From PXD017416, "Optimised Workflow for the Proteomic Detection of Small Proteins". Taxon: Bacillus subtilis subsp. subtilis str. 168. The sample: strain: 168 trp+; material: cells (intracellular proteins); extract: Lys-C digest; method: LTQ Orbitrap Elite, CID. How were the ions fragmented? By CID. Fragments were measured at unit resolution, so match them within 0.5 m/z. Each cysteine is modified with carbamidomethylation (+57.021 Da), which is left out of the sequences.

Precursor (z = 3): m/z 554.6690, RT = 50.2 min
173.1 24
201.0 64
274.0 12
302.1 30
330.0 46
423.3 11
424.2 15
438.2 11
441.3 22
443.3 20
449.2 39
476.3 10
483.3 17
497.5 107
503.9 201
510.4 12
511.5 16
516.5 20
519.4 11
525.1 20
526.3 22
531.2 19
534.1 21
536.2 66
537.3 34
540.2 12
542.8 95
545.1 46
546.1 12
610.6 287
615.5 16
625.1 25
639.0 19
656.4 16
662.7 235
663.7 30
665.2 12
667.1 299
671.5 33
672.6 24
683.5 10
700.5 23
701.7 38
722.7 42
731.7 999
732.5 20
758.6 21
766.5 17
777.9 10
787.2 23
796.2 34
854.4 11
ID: AEELNVPLLGRIPLK
Estimated confidence: almost certain
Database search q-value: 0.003; Protein match: Iron-sulfur cluster carrier protein (salA, P50863); Taxon: Bacillus subtilis
What each peak is:
731.7: y13²⁺
667.1: y12²⁺
610.6: y11²⁺
503.9: y9²⁺
201.0: b2
330.0: b3
302.1: a3
173.1: a2
758.6: b14²⁺
443.3: b4